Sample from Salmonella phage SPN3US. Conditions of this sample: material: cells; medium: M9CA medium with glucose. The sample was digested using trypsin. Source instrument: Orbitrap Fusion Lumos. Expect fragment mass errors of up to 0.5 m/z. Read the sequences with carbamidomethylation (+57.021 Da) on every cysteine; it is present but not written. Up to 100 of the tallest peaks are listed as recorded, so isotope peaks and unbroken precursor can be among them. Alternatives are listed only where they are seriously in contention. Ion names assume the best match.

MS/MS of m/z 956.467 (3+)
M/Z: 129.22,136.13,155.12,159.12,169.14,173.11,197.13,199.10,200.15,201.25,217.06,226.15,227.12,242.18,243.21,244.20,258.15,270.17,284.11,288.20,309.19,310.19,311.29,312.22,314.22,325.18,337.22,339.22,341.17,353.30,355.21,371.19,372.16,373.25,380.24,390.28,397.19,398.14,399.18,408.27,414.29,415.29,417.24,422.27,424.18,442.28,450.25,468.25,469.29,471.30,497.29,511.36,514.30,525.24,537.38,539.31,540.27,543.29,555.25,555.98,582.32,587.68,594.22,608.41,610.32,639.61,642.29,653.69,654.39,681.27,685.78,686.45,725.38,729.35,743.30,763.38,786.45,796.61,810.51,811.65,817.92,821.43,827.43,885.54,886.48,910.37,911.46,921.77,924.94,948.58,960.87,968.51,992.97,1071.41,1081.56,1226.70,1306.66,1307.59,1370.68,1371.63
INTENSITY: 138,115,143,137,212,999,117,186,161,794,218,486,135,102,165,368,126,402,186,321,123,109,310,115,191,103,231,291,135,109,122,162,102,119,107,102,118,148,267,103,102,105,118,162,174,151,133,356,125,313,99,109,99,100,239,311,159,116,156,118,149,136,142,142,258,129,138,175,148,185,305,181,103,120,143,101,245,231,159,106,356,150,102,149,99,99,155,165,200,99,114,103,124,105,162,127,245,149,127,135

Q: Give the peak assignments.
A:
244.20 y2
415.29 y4
543.29 y5
827.43 y7
1370.68 y12
685.78 y12²⁺
821.43 y15²⁺
817.92 y24³⁺
201.25 b2
288.20 b3
417.24 b4
514.30 b5
642.29 b7
1226.70 b13
226.15 y2-H2O
341.17 y3-NH3
270.17 b3-H2O
399.18 b4-H2O
173.11 a2
1371.63 y12+i

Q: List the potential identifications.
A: SLSEPGALEAAAETGLPVSLM(ox)HM(ox)QGNPK (near certain, 99%)

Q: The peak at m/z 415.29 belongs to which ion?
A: What appears at m/z 415.29 is y4, namely the last 4 residues (GNPK), charge 1+.

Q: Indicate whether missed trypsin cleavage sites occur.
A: None present.

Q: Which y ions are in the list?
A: y2, y4, y5, y7, y12, y15 and y24.

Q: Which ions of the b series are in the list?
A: b2, b3, b4, b5, b7 and b13.